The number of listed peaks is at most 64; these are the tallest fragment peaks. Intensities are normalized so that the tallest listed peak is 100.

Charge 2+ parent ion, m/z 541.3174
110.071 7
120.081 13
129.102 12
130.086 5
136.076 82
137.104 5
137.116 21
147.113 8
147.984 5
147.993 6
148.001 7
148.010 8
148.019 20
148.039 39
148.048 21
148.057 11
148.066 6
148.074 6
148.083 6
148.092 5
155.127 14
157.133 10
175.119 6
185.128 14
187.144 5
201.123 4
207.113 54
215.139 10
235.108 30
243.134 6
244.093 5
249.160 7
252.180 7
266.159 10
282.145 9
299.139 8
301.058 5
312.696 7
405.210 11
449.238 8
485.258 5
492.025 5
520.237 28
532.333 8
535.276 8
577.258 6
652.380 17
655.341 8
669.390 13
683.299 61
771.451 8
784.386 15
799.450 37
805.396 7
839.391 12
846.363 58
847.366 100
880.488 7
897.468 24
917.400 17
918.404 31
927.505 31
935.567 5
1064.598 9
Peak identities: {"y1": 155.127, "b5": 652.380, "b6": 799.450, "b7": 927.505, "y1-H2O": 137.116, "y2-NH3": 266.159, "a6": 771.451, "immonium F": 120.081}
Shortlist:
- LR[Label:13C(6)15N(4)]QPFFQK[Label:13C(6)15N(2)], 35%

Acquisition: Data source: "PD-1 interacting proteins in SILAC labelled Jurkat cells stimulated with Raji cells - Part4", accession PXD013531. Material from Homo sapiens was analysed. Jurkat-PD-1-OST cells mixed with SILAC heavy (Lys8/Arg10) Raji cells plus SEE, lysed in n-dodecyl-β-maltoside, Strep-Tactin affinity purification, trypsin digestion; Orbitrap Fusion Lumos HCD data-dependent acquisition. Sample details: strain: Jurkat T cells with heavy-labelled Raji B cells; material: PD-1-OST affinity-purified complexes from cell lysate; extract: Strep-Tactin affinity purification. Proteins were digested with trypsin. Measured on Orbitrap Fusion Lumos. Fragment peaks have been charge-reduced to 1+ wherever their charge could be determined.